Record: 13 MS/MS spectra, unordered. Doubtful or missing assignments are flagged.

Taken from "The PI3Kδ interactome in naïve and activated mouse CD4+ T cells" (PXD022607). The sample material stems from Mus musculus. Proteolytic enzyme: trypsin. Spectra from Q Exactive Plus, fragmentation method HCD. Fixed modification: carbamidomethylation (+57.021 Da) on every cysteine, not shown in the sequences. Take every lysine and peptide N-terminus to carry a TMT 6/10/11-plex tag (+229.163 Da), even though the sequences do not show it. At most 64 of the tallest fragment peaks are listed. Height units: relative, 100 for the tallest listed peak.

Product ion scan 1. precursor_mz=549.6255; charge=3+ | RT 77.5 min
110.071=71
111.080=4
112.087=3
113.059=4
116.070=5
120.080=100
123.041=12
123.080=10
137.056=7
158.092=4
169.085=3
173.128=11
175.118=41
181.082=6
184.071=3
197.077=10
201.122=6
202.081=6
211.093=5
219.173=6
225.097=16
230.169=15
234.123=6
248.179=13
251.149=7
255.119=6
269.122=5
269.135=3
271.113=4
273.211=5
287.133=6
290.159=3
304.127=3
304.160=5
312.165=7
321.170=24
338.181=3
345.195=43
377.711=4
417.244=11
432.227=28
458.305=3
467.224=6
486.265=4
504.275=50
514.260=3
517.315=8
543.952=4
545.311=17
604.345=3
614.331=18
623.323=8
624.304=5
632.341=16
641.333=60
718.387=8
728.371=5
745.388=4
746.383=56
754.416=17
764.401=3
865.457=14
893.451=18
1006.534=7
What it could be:
1) N(deam)SISNFLHSLER | near certain, 99%
Matched peaks:
- 110.071: imm. H
- 112.087: imm. R-NH3
- 120.080: imm. F
- 158.092: y1-NH3
- 173.128: int. SI-CO
- 175.118: y1
- 184.071: int. SN-H2O
- 201.122: int. SI
- 202.081: int. SN
- 225.097: int. HS
- 230.169: intact tag
- 251.149: int. LH
- 287.133: y2-NH3
- 304.160: y2
- 312.165: y5-H2O++
- 321.170: y5++
- 338.181: int. LHS
- 345.195: b1
- 377.711: y6++
- 417.244: y3
- 432.227: b2
- 467.224: int. HSLE
- 486.265: y4-H2O
- 504.275: y4
- 517.315: a3
- 543.952: parent-NH3+++
- 545.311: b3
- 604.345: a4
- 614.331: b4-H2O
- 623.323: y5-H2O
- 624.304: y5-NH3
- 632.341: b4
- 641.333: y5
- 718.387: a5
- 728.371: b5-H2O
- 746.383: b5
- 754.416: y6
- 865.457: a6
- 893.451: b6
- 1006.534: b7

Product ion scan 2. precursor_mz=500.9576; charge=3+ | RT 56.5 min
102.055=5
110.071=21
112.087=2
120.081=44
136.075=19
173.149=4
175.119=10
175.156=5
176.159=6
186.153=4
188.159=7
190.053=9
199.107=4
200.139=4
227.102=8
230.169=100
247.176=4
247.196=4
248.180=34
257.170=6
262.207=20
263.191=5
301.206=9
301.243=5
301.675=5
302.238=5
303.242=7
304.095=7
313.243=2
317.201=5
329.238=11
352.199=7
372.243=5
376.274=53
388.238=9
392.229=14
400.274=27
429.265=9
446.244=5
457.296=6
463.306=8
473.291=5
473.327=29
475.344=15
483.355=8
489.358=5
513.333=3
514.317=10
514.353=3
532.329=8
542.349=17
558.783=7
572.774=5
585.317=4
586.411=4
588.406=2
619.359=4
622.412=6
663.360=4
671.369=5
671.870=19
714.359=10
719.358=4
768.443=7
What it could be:
1) SEREFFVK selected as M+1 | near certain, 99%
Matched peaks:
- 102.055: imm. E
- 112.087: imm. R-NH3
- 120.081: imm. F
- 230.169: intact tag
- 301.675: b3++
- 317.201: b1
- 376.274: y1
- 446.244: b2
- 475.344: y2
- 585.317: b3-NH3
- 622.412: y3
- 714.359: b4-NH3

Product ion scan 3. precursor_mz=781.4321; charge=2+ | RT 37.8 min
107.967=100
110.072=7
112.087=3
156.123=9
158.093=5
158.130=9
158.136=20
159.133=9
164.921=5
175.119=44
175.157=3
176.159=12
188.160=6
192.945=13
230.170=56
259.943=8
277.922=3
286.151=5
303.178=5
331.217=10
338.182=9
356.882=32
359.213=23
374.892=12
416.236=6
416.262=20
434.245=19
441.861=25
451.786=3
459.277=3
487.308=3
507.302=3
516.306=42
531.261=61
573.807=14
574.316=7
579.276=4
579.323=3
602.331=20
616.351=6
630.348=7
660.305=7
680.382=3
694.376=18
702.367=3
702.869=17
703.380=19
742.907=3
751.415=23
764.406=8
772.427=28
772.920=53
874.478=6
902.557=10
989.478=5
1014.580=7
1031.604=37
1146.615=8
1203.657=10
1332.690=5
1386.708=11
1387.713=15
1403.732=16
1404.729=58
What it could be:
1) EGN(deam)EKEIQR | near certain, 99%
Matched peaks:
- 112.087: imm. R-NH3
- 158.093: y1-NH3
- 175.119: y1
- 230.170: intact tag
- 286.151: y2-NH3
- 303.178: y2
- 331.217: a1
- 359.213: b1
- 416.236: b2
- 416.262: y3
- 451.786: y5++
- 487.308: int. EK
- 507.302: y6-H2O++
- 516.306: y6++
- 531.261: b3
- 573.807: b6++
- 602.331: y8++
- 616.351: int. EKE
- 630.348: b7++
- 660.305: b4
- 694.376: b8++
- 772.427: parent-H2O++
- 772.920: parent-NH3++
- 902.557: y5
- 1014.580: y6-NH3
- 1031.604: y6
- 1146.615: b6
- 1203.657: y8

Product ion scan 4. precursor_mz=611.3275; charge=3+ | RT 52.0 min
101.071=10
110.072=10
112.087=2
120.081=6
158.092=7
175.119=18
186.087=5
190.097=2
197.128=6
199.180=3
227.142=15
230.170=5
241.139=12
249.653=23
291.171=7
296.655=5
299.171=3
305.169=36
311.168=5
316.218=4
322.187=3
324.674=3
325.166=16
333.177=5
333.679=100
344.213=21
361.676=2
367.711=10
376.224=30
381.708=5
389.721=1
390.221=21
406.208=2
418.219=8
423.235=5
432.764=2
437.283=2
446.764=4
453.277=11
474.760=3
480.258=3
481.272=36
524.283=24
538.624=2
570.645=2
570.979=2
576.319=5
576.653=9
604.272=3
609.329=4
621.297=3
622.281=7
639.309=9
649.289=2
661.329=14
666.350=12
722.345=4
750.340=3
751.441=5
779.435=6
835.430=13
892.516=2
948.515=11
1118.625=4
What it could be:
1) NHPRVYQNRDFR selected as M+1 | near certain, 99%
Matched peaks:
- 101.071: imm. Q
- 110.072: imm. H
- 112.087: imm. R-NH3
- 120.081: imm. F
- 158.092: y1-NH3
- 175.119: y1
- 230.170: intact tag
- 241.139: b2++
- 316.218: a1
- 322.187: y2
- 344.213: b1
- 453.277: a2
- 481.272: b2

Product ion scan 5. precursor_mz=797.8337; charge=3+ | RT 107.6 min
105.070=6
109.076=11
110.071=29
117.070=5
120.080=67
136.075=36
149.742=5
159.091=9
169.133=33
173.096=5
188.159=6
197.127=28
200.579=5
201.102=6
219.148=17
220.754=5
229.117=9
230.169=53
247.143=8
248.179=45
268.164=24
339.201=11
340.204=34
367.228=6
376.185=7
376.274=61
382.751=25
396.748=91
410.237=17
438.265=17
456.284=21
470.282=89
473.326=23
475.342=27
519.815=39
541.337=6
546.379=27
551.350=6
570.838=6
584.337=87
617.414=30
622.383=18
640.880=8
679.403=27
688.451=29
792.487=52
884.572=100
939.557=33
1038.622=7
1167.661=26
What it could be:
1) HALAGLFVEILIPVAAAVK selected as M+1 | near certain, 99%
Matched peaks:
- 110.071: imm. H
- 120.080: imm. F
- 169.133: int. PV-CO
- 197.127: int. PV
- 219.148: int. FV-CO
- 229.117: int. VE
- 230.169: intact tag
- 247.143: int. FV
- 268.164: int. PVA
- 339.201: int. PVAA
- 340.204: b5++
- 367.228: b1
- 376.185: int. FVE
- 376.274: y1
- 396.748: b6++
- 410.237: int. PVAAA
- 438.265: b2
- 470.282: b7++
- 475.342: y2
- 519.815: b8++
- 546.379: y3
- 551.350: b3
- 584.337: b9++
- 617.414: y4
- 622.383: b4
- 640.880: b10++
- 679.403: b5
- 688.451: y5
- 792.487: b6
- 884.572: y7
- 939.557: b7
- 1038.622: b8
- 1167.661: b9

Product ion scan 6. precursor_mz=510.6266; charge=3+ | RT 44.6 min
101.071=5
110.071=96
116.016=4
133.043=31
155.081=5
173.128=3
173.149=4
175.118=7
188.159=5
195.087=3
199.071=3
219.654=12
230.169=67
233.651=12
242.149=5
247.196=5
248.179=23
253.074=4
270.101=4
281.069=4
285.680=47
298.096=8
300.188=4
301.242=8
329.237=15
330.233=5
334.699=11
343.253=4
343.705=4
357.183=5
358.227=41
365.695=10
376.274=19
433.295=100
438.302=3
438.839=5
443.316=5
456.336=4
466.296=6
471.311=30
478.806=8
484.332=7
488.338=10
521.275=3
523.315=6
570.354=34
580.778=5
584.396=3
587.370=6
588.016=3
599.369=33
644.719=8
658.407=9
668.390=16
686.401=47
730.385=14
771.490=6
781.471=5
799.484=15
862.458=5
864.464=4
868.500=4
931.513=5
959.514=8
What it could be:
1) QLQSLCHGK selected as M+1 | near certain, 99%
Matched peaks:
- 101.071: imm. Q
- 110.071: imm. H
- 133.043: imm. C(cam)
- 195.087: int. HG
- 230.169: intact tag
- 242.149: int. LQ
- 270.101: int. CH-CO
- 285.680: y3++
- 298.096: int. CH
- 330.233: a1
- 357.183: y4-NH3++
- 358.227: b1
- 365.695: y4++
- 376.274: y1
- 433.295: y2
- 443.316: a2
- 471.311: b2
- 570.354: y3
- 599.369: b3
- 658.407: a4
- 668.390: b4-H2O
- 686.401: b4
- 730.385: y4
- 771.490: a5
- 781.471: b5-H2O
- 799.484: b5
- 931.513: a6
- 959.514: b6

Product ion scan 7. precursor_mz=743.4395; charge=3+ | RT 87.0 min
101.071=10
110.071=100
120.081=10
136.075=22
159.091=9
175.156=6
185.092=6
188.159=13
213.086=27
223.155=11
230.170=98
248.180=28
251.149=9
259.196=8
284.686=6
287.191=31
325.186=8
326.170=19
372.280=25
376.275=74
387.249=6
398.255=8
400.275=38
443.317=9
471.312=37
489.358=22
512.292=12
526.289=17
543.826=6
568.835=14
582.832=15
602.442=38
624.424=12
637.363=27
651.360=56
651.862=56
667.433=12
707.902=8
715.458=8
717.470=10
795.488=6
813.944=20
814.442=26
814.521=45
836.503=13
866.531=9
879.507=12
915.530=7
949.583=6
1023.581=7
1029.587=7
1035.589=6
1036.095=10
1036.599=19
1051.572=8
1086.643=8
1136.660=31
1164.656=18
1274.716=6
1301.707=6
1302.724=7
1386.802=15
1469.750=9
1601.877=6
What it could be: none found

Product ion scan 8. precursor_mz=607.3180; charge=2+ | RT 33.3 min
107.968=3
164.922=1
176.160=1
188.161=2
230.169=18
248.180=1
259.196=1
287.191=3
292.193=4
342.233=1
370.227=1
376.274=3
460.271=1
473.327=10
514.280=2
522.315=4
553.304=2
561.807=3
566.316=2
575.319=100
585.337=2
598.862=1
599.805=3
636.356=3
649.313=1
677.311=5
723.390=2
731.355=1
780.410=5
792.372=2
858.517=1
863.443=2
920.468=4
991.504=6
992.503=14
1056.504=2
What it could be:
1) GM(ox)GSM(diox)PK | toss-up, 40%
Matched peaks:
- 230.169: intact tag
- 259.196: a1
- 287.191: b1
- 370.227: b2-CH4SO
- 376.274: y1
- 473.327: y2
- 514.280: b4-CH4SO
- 575.319: parent-CH4SO++
- 636.356: y3
- 677.311: b5-CH4SO
- 723.390: y4
- 780.410: y5
- 863.443: y6-CH4SO

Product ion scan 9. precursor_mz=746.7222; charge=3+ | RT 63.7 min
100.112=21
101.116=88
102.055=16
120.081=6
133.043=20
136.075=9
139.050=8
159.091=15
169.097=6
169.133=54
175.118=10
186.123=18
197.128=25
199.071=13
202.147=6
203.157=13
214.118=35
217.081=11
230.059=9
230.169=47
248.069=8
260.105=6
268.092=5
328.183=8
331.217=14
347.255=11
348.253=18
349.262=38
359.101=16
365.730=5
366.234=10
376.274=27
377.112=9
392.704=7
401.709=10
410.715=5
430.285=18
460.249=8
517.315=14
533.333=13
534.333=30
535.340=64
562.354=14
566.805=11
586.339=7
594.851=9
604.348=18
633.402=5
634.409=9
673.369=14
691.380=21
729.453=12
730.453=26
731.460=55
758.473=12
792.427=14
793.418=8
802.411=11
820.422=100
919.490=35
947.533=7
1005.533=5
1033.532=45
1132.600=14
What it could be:
1) TVSSSEVNVCSEPAWK | likely, 75%
Matched peaks:
- 102.055: imm. E
- 133.043: imm. C(cam)
- 159.091: imm. W
- 230.169: intact tag
- 331.217: b1
- 359.101: int. CSE-H2O
- 376.274: y1
- 377.112: int. CSE
- 430.285: b2
- 517.315: b3
- 562.354: y2
- 586.339: b4-H2O
- 604.348: b4
- 673.369: b5-H2O
- 691.380: b5
- 792.427: a6
- 802.411: b6-H2O
- 820.422: b6
- 919.490: b7
- 1005.533: a8
- 1033.532: b8
- 1132.600: b9

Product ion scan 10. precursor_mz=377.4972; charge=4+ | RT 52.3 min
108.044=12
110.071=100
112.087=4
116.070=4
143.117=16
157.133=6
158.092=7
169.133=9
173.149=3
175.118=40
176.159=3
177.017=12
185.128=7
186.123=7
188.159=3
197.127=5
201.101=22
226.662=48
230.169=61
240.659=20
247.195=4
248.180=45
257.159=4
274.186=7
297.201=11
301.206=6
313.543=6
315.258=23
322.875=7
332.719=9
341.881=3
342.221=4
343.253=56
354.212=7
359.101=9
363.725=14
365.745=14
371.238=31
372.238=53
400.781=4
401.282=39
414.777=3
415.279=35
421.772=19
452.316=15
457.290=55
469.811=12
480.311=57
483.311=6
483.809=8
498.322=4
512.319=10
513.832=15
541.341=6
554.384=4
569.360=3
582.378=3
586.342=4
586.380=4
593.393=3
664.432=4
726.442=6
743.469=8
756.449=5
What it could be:
1) LHLAVPNKR selected as M+1 | near certain, 99%
Matched peaks:
- 110.071: imm. H
- 112.087: imm. R-NH3
- 157.133: int. LA-CO
- 158.092: y1-NH3
- 169.133: int. VP-CO
- 175.118: y1
- 185.128: int. LA
- 197.127: int. VP
- 230.169: intact tag
- 240.659: b2++
- 297.201: b3++
- 315.258: a1
- 332.719: b4++
- 343.253: b1
- 363.725: y4-NH3++
- 372.238: y4++
- 421.772: y5++
- 452.316: a2
- 457.290: y6++
- 480.311: b2
- 513.832: y7++
- 569.360: int. PNK
- 593.393: b3
- 664.432: b4
- 726.442: y4-NH3
- 743.469: y4

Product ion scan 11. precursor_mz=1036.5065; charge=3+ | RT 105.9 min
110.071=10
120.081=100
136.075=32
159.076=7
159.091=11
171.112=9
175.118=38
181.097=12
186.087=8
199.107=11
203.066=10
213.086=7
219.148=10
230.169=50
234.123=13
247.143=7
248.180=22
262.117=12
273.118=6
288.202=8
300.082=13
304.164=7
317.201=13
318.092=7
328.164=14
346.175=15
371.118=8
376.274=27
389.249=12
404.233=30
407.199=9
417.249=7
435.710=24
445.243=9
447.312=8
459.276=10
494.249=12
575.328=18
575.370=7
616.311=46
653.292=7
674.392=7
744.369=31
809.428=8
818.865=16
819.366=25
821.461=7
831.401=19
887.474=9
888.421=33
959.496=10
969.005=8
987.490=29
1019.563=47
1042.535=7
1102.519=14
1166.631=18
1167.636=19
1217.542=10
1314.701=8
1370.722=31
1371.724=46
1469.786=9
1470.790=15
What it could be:
1) SSPDQSGVDDSANFVGFFPTFVWTLR selected as M+2 | near certain, 98%
Matched peaks:
- 120.081: imm. F
- 159.076: int. SA
- 159.091: imm. W
- 171.112: int. PT-CO
- 175.118: y1
- 181.097: int. PT-H2O
- 186.087: int. AN
- 199.107: int. PT
- 203.066: int. DS
- 213.086: int. PD
- 219.148: int. FV-CO
- 230.169: intact tag
- 234.123: int. NF-CO
- 247.143: int. FV
- 262.117: int. NF
- 273.118: int. QSG
- 288.202: y2
- 300.082: int. DDS-H2O
- 304.164: int. FVG
- 317.201: b1
- 318.092: int. DDS
- 328.164: int. FPT-H2O
- 346.175: int. FPT
- 389.249: y3
- 404.233: b2
- 445.243: int. PTFV
- 575.328: y4
- 616.311: b4
- 674.392: y5
- 744.369: b5
- 821.461: y6
- 831.401: b6
- 888.421: b7
- 959.496: a8
- 987.490: b8
- 1019.563: y8
- 1102.519: b9
- 1166.631: y9
- 1167.636: y9 13C
- 1217.542: b10
- 1370.722: y11
- 1371.724: y11 13C
- 1469.786: y12
- 1470.790: y12 13C

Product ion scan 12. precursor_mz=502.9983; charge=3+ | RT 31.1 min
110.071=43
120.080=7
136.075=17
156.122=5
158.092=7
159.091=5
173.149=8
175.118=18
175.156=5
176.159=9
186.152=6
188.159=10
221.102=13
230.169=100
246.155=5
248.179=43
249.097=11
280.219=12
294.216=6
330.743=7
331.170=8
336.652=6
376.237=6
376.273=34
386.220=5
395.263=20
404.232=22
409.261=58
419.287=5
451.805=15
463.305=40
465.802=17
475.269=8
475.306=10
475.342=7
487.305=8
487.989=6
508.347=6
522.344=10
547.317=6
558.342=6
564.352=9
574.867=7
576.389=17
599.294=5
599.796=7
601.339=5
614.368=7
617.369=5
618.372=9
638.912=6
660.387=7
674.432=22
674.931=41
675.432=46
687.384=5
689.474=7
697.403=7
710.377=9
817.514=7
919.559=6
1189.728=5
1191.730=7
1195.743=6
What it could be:
1) KTELLSK selected as M+1 | very likely, 90%
2) KTEIISK selected as M+1 | long shot, 10%
The I/L forms fit the peaks equally well.
Matched peaks, taking the likeliest candidate:
- 230.169: intact tag
- 294.216: b1++
- 376.273: y1
- 409.261: b3++
- 463.305: y2
- 465.802: b4++
- 522.344: b5++
- 576.389: y3
- 689.474: y4
- 817.514: b3
- 919.559: y6

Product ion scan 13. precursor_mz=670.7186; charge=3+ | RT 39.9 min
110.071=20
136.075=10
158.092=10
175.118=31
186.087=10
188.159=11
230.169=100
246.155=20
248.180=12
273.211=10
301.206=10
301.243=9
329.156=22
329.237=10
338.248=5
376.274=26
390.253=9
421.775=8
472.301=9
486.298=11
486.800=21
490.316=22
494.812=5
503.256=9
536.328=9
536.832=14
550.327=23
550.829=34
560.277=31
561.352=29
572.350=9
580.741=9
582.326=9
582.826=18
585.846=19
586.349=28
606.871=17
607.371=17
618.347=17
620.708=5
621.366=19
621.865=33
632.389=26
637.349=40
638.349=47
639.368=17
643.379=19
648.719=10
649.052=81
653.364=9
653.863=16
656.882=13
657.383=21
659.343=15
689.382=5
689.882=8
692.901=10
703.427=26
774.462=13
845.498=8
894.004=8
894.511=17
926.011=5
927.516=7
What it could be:
1) AKTM(ox)EQAAAAANK selected as M+2 | near certain, 99%
Matched peaks:
- 230.169: intact tag
- 273.211: a1
- 301.206: b1
- 376.274: y1
- 490.316: y2
- 561.352: y3
- 582.326: b6++
- 582.826: b6++ 13C
- 632.389: y4
- 648.719: parent-CH4SO+++
- 649.052: parent-CH4SO+++ 13C
- 653.364: b8++
- 653.863: b8++ 13C
- 703.427: y5
- 774.462: y6
- 845.498: y7